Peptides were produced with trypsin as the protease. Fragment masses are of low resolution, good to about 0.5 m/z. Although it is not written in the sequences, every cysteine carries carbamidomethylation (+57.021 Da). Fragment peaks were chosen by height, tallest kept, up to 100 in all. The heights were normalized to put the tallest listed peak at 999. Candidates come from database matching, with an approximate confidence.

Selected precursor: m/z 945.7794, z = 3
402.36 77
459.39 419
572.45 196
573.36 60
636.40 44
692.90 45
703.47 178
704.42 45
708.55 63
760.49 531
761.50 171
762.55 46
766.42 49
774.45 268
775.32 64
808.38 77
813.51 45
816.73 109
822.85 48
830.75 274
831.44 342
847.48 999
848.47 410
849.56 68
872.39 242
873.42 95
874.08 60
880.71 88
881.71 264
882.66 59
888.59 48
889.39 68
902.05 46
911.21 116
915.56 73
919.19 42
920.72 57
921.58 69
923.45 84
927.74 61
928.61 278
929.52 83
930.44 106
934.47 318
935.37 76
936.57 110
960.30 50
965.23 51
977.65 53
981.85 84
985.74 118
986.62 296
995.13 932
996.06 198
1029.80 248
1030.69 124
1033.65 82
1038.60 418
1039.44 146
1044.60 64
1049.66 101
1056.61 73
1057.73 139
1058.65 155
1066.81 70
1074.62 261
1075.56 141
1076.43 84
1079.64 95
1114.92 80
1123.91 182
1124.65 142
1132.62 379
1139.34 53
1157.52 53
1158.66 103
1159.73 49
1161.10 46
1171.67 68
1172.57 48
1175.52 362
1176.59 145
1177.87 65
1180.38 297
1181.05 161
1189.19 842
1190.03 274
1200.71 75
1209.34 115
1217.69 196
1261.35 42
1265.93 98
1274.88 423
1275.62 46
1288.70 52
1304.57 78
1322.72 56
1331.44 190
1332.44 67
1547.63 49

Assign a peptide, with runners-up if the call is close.
ITNDAREDEMEENLTQVSGMLGNLR 0.99

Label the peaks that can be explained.
y3 (402.36), y4 (459.39), y5 (572.45), y5 iso1 (573.36), y6 (703.47), y6 iso1 (704.42), y7 (760.49), y7 iso1 (761.50), y14++ (766.42), b13++ or y20+++ (774.45), y8 (847.48), y8 iso1 (848.47), b15-H2O++ (872.39), b15++ (881.71), b8 (915.56), y9-H2O (928.61), b16-H2O++ (936.57), b17++ (995.13), b18++ (1038.60), b9 (1044.60), y10-H2O (1056.61), y10 (1074.62), y10 iso1 (1075.56), b20++ (1132.62), b10-H2O (1157.52), y11-NH3 (1158.66), y11-NH3 iso1 (1159.73), y20++ (1161.10), b10 (1175.52), b10 iso1 (1176.59), b21++ (1189.19), b22++ (1217.69), b23++ (1274.88), y12 (1288.70), b11 (1304.57), b24++ (1331.44), b13 (1547.63)

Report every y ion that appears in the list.
y3, y4, y5, y6, y7, y8, y10, y12, y14 and y20.

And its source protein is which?
Synaptosomal-associated protein (A0A8W8HQ77), residues 149 to 173 (other genes whose proteins hold it: 7).